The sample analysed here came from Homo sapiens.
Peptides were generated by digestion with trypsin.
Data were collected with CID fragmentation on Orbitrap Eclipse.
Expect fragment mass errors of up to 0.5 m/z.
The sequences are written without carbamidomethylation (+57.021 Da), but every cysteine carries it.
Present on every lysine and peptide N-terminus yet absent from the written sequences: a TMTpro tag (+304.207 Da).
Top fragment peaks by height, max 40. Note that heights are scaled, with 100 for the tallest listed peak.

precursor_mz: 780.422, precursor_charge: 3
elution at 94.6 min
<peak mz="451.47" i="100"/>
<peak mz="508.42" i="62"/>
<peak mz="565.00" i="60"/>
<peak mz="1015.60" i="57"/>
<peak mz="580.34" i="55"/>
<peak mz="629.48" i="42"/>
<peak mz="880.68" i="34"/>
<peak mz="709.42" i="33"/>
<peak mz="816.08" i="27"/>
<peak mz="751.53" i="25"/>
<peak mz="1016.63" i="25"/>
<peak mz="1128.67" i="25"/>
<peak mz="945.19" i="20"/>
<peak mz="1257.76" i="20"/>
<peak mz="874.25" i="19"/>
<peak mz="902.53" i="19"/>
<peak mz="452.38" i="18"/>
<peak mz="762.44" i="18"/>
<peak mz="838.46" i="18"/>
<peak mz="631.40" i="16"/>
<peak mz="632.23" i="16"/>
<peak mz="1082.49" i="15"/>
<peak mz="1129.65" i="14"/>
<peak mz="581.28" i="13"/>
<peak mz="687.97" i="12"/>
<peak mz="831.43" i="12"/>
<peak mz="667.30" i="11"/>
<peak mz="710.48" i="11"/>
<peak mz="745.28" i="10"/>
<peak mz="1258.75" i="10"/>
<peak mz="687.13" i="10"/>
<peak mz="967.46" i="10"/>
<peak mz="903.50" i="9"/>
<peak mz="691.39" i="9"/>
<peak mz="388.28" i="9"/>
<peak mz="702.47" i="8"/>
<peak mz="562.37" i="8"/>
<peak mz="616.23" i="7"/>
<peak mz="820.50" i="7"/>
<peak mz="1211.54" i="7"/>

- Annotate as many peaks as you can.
  451.47 (y1), 452.38 (y1 isotope), 508.42 (b8++), 562.37 (y2-H2O), 565.00 (b9++), 580.34 (y2), 581.28 (y2 isotope), 629.48 (b10++), 631.40 (b4), 687.13 (b11++), 691.39 (y3-H2O), 702.47 (b5), 709.42 (y3), 710.48 (y3 isotope), 751.53 (b12++), 816.08 (b13++), 820.50 (y4-H2O), 831.43 (b6), 838.46 (y4), 880.68 (b14++), 902.53 (b7), 903.50 (b7 isotope), 945.19 (b15++), 967.46 (y5), 1015.60 (b8), 1016.63 (b8 isotope), 1082.49 (y6), 1128.67 (b9), 1129.65 (b9 isotope), 1211.54 (y7), 1257.76 (b10), 1258.75 (b10 isotope)

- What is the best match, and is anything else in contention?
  {"ALAAAEAILEDEEEEK": "99%"}

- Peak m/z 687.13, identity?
  The ion observed at m/z 687.13 is b11++. It represents the first 11 residues (ALAAAEAILED), charge 2+.

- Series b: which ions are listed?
  b4, b5, b6, b7, b8, b9, b10, b11, b12, b13, b14 and b15.

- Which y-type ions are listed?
  y1, y2, y3, y4, y5, y6 and y7.

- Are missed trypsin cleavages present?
  There are none.